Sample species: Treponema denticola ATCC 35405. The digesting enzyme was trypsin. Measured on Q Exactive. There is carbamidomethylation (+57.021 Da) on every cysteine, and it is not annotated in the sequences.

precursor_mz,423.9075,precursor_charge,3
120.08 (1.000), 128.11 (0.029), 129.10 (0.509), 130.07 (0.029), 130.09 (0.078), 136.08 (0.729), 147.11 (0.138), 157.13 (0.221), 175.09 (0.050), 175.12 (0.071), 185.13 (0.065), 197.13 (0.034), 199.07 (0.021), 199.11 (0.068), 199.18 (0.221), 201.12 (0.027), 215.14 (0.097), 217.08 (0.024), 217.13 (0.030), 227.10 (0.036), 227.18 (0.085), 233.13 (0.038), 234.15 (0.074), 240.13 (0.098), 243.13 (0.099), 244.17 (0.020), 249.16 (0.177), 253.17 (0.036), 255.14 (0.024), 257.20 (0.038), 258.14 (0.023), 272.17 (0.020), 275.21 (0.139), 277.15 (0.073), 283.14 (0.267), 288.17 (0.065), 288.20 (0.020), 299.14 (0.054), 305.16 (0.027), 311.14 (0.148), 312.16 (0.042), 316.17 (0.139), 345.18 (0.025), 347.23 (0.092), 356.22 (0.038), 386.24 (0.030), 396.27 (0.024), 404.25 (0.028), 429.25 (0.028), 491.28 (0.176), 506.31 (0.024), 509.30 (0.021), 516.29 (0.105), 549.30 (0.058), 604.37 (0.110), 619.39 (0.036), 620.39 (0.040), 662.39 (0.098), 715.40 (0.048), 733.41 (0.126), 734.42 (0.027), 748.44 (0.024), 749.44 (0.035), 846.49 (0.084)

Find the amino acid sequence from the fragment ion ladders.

The neutral mass of the precursor (m/z 423.9075, 3+) is 1268.701 Da.

y series, reading in from the C-terminus, initial value water plus a proton (19.018):
y1 147.11: +128.09 = K
y2 275.21: +128.10 = K
y3 404.25: +129.04 = E
y4 491.28: +87.03 = S
y5 604.37: +113.09 = L/I
y6 733.41: +129.04 = E
y7 846.49: +113.08 = L/I
From the last y ion to the whole peptide (MH+): 423.22 = a gap that this step does not resolve

What the steps support is [gap 423.22]LELSEKK; they leave the rest open. Mass does not tell L from I, so L stands for either.

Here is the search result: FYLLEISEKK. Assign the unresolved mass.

FYL weighs 423.216, for the gap of 423.22.
The whole peptide comes to 1268.702 Da, against 1268.701 measured.

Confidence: 99%
Ion assignments: 120.08 = imm F, 136.08 = imm Y, 129.10 = y1-H2O, 283.14 = a2, 199.18 = int(LL-CO), 249.16 = int(YL-CO), 491.28 = y4, 311.14 = b2, 275.21 = y2, 147.11 = y1, 733.41 = y6, 604.37 = y5, 243.13 = int(LE), 240.13 = int(EK-H2O), 215.14 = int(LE-CO), 227.18 = int(LL), 846.49 = y7, 130.09 = y1-NH3, 277.15 = int(YL), 715.40 = y6-H2O, 257.20 = y2-H2O, 356.22 = int(LLE), 386.24 = y3-H2O, 404.25 = y3, 201.12 = int(IS), 345.18 = int(SEK), 217.08 = int(SE), 258.14 = int(EK), 199.07 = int(SE-H2O)